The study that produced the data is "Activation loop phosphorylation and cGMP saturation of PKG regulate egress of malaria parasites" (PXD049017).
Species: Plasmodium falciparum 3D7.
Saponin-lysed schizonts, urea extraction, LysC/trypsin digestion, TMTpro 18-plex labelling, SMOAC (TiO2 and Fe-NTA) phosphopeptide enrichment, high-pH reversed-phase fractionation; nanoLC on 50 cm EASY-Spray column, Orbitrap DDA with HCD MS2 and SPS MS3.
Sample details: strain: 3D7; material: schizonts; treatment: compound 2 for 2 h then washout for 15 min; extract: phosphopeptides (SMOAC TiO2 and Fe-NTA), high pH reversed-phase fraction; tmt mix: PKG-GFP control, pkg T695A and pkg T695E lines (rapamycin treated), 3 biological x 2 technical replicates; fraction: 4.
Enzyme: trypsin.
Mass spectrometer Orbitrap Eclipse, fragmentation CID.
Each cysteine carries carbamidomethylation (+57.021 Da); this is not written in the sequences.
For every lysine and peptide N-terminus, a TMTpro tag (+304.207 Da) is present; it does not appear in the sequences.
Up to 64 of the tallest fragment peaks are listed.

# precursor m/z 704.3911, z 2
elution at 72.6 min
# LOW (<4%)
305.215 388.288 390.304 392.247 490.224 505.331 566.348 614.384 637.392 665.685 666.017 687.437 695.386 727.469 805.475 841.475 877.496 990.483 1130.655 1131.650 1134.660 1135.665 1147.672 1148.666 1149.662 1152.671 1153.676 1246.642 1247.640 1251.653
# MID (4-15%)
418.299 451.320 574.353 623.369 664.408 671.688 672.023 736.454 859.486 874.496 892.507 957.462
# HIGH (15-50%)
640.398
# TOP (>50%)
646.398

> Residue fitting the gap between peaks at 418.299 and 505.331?
The match is serine (S): gap 87.032, residue mass 87.032.

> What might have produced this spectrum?
ISS(ph)LGDK, 98%

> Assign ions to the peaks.
- 305.215: cleaved tag
- 390.304: a1
- 418.299: b1
- 451.320: y1
- 505.331: b2
- 566.348: y2
- 574.353: b3-H3PO4
- 623.369: y3
- 687.437: b4-H3PO4
- 695.386: prec-H2O^2
- 736.454: y4
- 805.475: y5-H3PO4
- 859.486: b6-H3PO4
- 892.507: y6-H3PO4
- 957.462: b6
- 990.483: y6